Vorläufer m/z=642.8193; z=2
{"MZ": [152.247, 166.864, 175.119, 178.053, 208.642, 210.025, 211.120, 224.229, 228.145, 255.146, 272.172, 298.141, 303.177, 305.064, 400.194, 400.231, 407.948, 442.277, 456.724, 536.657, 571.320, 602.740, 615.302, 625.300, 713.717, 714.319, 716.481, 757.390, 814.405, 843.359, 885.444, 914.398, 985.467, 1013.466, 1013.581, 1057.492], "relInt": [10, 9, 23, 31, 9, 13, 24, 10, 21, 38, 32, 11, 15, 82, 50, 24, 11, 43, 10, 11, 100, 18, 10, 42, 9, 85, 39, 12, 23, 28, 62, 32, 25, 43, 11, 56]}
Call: ARGDAGADEAVPR [very strong, 99%]
Molecular formula: C51H85N19O20 | Calculated mass: 1283.6218 Da | Precursor mass error: +1.7 ppm | Explained intensity: 65% | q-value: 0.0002 | Protein match: DOMON domain-containing protein FRRS1L (Frrs1l, B1AXV0) | Taxon: Mus musculus
Peak labels: {"y1+": 175.12, "b2-NH3+": 211.12, "b2+": 228.15, "y2-NH3+": 255.15, "y2+": 272.17, "b4+": 400.19, "y4+": 442.28, "y5+": 571.32, "b8+": 714.32, "y7+": 757.39, "y8+": 814.41, "b9+": 843.36, "y9+": 885.44, "b10+": 914.40, "a11+": 985.47, "b11+": 1013.47, "y11+": 1057.49}

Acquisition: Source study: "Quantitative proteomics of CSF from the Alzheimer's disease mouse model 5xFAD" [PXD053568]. The sample was prepared from Mus musculus. 5 µL CSF digested with LysC/trypsin in ammonium bicarbonate with deoxycholate, reduced and alkylated, STAGE-tip C18 desalting; EASY-nLC 1000, 120 min gradient, Q Exactive HF, DDA and DIA; label-free quantification. Conditions of this sample: material: cerebrospinal fluid. Digestion of the proteins employed trypsin. Tandem mass spectra were obtained on Q Exactive HF by means of HCD fragmentation.